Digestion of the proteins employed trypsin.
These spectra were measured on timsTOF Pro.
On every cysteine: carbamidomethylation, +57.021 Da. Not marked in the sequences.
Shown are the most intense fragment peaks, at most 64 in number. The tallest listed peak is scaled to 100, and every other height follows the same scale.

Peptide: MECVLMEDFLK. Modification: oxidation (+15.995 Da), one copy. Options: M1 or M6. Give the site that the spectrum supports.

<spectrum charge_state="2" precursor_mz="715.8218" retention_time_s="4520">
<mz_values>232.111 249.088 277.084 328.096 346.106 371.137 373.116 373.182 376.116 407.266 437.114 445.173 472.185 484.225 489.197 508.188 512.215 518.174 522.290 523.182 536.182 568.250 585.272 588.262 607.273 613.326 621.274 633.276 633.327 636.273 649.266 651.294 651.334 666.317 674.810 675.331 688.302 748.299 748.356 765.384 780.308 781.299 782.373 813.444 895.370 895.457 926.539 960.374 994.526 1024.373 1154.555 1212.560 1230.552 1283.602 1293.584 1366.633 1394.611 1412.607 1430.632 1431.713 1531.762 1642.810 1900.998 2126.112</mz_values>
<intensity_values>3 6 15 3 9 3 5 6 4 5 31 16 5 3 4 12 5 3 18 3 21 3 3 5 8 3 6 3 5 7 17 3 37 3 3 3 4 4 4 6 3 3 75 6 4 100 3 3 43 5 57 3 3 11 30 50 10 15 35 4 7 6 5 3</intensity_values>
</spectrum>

ion(s): y6+ at 782.373, y7+ at 895.457 and y9+ at 1154.555 | fits: M1 | does not fit: M6. Answer: M1 (M(ox)ECVLMEDFLK).

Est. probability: 0.99
Fragment ions: 249.088 is a2+ | 277.084 is b2+ | 373.116 is b3-CH4SO+ | 376.116 is int. MED | 407.266 is y3+ | 437.114 is b3+ | 472.185 is b4-CH4SO+ | 489.197 is int. LMED | 508.188 is a4+ | 518.174 is b4-H2O+ | 522.290 is y4+ | 523.182 is int. MEDF | 536.182 is b4+ | 585.272 is b5-CH4SO+ | 621.274 is a5+ | 633.327 is y5-H2O+ | 649.266 is b5+ | 651.334 is y5+ | 780.308 is b6+ | 782.373 is y6+ | 895.457 is y7+ | 960.374 is b8-CH4SO+ | 994.526 is y8+ | 1024.373 is b8+ | 1154.555 is y9+ | 1283.602 is y10+ | 1430.632 is parent+